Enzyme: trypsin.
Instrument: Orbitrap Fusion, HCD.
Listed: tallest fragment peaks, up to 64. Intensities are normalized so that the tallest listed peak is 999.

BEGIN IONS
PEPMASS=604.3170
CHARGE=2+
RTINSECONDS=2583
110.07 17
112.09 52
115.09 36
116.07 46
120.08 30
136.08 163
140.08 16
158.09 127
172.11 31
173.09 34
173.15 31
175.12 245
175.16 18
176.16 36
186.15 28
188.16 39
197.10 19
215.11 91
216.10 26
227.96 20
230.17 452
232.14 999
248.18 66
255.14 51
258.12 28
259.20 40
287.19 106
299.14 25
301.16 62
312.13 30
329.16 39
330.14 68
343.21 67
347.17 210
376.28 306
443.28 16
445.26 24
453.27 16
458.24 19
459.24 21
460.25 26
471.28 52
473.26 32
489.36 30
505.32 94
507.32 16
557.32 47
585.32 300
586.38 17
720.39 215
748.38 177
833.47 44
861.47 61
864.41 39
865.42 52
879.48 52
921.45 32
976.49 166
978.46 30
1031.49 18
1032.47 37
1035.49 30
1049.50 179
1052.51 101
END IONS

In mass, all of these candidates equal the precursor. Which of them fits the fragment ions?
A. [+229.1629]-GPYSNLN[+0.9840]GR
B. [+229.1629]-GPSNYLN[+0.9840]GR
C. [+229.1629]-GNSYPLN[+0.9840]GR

B.

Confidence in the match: 0.99
Explained peaks: [(175.12, "y(1)"), (232.14, "y(2)"), (347.17, "y(3)"), (460.25, "y(4)"), (921.45, "y(8)"), (287.19, "b(1)"), (471.28, "b(3)"), (585.32, "b(4)"), (748.38, "b(5)"), (861.47, "b(6)"), (976.49, "b(7)"), (158.09, "y(1)-NH3"), (215.11, "y(2)-NH3"), (329.16, "y(3)-H2O"), (330.14, "y(3)-NH3"), (453.27, "b(3)-H2O"), (259.20, "a(1)"), (443.28, "a(3)"), (557.32, "a(4)"), (720.39, "a(5)"), (833.47, "a(6)"), (299.14, "int(PSN)"), (112.09, "imm(R-NH3)"), (136.08, "imm(Y)"), (230.17, "tag ion")]